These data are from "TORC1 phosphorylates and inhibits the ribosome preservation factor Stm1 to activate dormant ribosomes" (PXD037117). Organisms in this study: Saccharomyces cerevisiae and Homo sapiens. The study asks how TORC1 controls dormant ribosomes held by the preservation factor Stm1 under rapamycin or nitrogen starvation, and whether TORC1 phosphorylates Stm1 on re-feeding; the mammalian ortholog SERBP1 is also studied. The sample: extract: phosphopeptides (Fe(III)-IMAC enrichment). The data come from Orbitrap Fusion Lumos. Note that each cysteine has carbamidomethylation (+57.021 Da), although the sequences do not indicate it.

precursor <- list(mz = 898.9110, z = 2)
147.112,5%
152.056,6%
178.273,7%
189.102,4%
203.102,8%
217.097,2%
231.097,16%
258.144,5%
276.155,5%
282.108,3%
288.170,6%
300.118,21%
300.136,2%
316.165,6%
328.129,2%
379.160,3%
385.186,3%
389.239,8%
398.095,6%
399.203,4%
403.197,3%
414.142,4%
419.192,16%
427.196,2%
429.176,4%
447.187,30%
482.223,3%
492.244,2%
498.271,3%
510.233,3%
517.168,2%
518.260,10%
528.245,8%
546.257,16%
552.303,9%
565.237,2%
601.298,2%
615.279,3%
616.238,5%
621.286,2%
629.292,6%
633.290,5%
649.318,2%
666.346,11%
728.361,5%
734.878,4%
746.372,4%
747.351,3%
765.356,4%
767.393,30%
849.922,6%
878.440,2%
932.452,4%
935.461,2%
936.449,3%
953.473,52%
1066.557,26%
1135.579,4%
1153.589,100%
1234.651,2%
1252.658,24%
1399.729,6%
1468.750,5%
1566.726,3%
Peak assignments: 1153.59: y9, 953.47: y7, 447.19: b4-H3PO4, 767.39: y6, 1066.56: y8, 1252.66: y10, 300.12: b3-H3PO4, 546.26: b5-H3PO4, 231.10: b2, 666.35: y5, 552.30: y4, 203.10: a2, 389.24: y3, 398.10: b3, 1399.73: y11, 849.92: precursor-H3PO4^2, 1468.75: y12-H3PO4, 258.14: y2-H2O, 147.11: y1, 276.16: y2, 633.29: b6-H3PO4, 1135.58: y9-H2O, 414.14: S[+79.9663]FV internal, 932.45: b8-H3PO4, 746.37: b7-H3PO4, 734.88: y12-H3PO4^2, 936.45: y7-NH3, 379.16: TNY internal, 1566.73: y12, 1234.65: y10-H2O, 935.46: y7-H2O, 492.24: TNYL internal, 649.32: y5-NH3, 565.24: WTNY internal
Ranked matches:
1. TES[+79.9663]FVSLWTNYLEK (confidence 99%)
PTMs: phosphorylation on S3
Formula: C80H118N17O28P
Calculated monoisotopic mass: 1795.8070 Da
Mass error: +0.3 ppm
Bond coverage: 12 of 13
Precursor neutral mass: 1795.807 Da
Residues the ladder does not order: T1-E2